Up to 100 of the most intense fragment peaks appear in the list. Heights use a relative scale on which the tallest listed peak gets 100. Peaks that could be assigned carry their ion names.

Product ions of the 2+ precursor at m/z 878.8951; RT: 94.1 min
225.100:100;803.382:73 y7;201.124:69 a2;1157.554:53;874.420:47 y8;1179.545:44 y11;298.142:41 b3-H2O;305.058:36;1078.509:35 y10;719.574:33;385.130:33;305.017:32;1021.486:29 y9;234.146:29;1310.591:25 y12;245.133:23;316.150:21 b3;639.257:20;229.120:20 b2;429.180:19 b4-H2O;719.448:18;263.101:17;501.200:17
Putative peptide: DISMMTGFAPDTDDLK
Confidence: 0.99
Calculated monoisotopic mass: 1755.7695 Da
Matched intensity: 51%
Taxon: Homo sapiens
Neutral mass: 1755.776 Da
Peptide ends: one end was not made by the enzyme

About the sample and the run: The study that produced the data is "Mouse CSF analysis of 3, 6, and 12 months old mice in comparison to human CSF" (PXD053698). Species listed for the study: Homo sapiens and Mus musculus. Experimental condition: clinical group: no history of neurological disease; material: cerebrospinal fluid. The protease used was trypsin. The instrument in this experiment was Q Exactive; ions were fragmented by HCD.